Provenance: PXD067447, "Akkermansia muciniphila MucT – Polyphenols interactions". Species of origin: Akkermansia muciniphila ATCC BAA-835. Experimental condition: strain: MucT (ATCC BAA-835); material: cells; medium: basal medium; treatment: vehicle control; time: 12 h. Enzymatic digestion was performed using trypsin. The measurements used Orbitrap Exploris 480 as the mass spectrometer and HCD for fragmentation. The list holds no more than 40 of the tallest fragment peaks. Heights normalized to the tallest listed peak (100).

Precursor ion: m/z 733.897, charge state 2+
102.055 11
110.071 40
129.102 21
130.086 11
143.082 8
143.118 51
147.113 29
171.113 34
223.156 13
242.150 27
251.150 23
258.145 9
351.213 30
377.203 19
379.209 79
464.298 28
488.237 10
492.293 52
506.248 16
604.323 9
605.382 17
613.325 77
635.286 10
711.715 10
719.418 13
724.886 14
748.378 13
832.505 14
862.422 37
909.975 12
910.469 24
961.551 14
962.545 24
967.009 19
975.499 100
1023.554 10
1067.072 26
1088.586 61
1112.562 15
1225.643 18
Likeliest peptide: AGIHIINLEETEK (99%)
Calculated monoisotopic mass: 1465.7777 Da | Matched intensity: 86% | Backbone bonds with an ion: 9 of 12 | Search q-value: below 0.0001 | Protein match: Small ribosomal subunit protein uS2 (rpsB, B2UPX6) | Location: 36-48 | Observed mass: 1465.779 Da | Order taken from the database: A1-I3, T11-E12
Fragment ions:
147.113 y1
377.203 y3
506.248 y4
635.286 y5
748.378 y6
862.422 y7
975.499 y8
1088.586 y9
1225.643 y10
613.325 y10 2+
242.150 b3
379.209 b4
492.293 b5
605.382 b6
719.418 b7
832.505 b8
961.551 b9
129.102 y1-H2O
130.086 y1-NH3
258.145 y2-H2O
488.237 y4-H2O
604.323 y10-H2O 2+
351.213 b7-H2O 2+
464.298 a5
724.886 prec-H2O 2+
143.118 internal GI-CO
171.113 internal GI
223.156 internal IH-CO
251.150 internal IH
102.055 imm(E)
110.071 imm(H)